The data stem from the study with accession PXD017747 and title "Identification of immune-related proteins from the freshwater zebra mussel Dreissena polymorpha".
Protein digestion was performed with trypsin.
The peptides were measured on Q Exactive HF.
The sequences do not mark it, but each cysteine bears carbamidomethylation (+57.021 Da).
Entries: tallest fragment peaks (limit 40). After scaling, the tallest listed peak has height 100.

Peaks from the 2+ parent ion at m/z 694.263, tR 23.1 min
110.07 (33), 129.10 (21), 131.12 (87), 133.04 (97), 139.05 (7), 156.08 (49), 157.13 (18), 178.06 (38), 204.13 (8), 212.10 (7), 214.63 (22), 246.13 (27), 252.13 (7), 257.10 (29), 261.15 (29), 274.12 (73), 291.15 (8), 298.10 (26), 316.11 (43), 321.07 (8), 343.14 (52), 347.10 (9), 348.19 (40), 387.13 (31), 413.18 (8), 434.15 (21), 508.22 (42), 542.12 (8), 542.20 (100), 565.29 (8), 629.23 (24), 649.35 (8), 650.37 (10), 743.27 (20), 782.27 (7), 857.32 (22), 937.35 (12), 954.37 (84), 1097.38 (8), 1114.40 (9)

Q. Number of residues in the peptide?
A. Peptide length = 11 residues.

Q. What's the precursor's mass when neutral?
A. Taking the proton mass 1.00728 off the m/z and then multiplying by 2 gives 1386.511 Da.

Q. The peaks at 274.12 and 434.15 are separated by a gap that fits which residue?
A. The distance between the peaks is 160.03, which fits the residue mass of cysteine (C) with carbamidomethylation, 160.03.

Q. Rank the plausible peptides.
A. LCCPNNSPECH
Confidence: 99%

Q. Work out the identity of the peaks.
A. 110.07 = immonium H; 133.04 = immonium C(cam); 156.08 = y1; 212.10 = int PN; 246.13 = a2; 274.12 = b2; 298.10 = y2-H2O; 316.11 = y2; 321.07 = int CC; 387.13 = int PEC; 413.18 = int PNNS; 434.15 = b3; 542.20 = y4; 629.23 = y5; 743.27 = y6; 857.32 = y7; 937.35 = y8-NH3; 954.37 = y8; 1097.38 = y9-NH3; 1114.40 = y9

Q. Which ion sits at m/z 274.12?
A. For m/z 274.12, the assignment is b2: the first 2 residues (LC), charge 1+.

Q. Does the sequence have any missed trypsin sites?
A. It has none.

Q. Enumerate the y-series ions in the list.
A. y1, y2, y4, y5, y6, y7, y8 and y9.